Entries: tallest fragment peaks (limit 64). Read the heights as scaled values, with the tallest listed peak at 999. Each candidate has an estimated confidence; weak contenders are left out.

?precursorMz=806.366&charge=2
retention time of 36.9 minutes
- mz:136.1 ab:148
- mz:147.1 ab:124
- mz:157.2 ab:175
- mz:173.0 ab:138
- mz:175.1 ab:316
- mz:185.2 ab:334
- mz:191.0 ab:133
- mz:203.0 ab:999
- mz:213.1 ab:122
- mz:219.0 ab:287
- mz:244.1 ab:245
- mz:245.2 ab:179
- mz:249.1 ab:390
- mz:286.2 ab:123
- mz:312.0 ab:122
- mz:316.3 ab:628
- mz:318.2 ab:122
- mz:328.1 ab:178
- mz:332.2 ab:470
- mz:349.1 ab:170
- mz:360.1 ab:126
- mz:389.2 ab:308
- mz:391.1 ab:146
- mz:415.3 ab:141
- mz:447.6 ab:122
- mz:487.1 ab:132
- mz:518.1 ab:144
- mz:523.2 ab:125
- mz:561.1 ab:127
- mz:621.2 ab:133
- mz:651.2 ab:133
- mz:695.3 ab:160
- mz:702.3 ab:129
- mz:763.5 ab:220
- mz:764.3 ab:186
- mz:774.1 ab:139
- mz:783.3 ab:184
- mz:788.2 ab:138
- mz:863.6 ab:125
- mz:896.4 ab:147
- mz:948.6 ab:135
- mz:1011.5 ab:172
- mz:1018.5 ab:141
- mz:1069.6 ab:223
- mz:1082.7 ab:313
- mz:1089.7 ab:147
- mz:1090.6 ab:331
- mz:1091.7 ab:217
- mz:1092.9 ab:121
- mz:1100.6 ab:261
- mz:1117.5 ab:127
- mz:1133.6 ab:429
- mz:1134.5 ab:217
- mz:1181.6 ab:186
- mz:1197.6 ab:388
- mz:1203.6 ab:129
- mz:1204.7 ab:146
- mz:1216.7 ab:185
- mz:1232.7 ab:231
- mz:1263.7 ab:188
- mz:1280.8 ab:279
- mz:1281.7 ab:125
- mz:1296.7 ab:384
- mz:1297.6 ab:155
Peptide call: MAIVDADLM[Oxidation]MNM[Oxidation]PK
Reliability: 50%
Lower-ranked matches: MAIVDADLMM[Oxidation]NM[Oxidation]PK, probability 45%
Localization is not certain.
From protein: Aldehyde-alcohol dehydrogenase (Ccel_3198, B8I0G2); Taxon: Ruminiclostridium cellulolyticum
Fragment ions under the best match:
- y1, 147.1
- y2, 244.1
- y3, 391.1
- y6, 783.3
- y7, 896.4
- y8, 1011.5
- y9, 1082.7
- y10, 1197.6
- y11, 1296.7
- b2, 203.0
- b3, 316.3
- b4, 415.3
- b2-H2O, 185.2
- b10-H2O, 1089.7
- b11-H2O, 1203.6
- b11-NH3, 1204.7
- a2, 175.1
- y11+i, 1297.6

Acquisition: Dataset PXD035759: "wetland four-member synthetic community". Cleaved with trypsin. Instrument: LTQ Orbitrap Elite; fragmentation: HCD. Expect fragment mass errors of up to 0.5 m/z.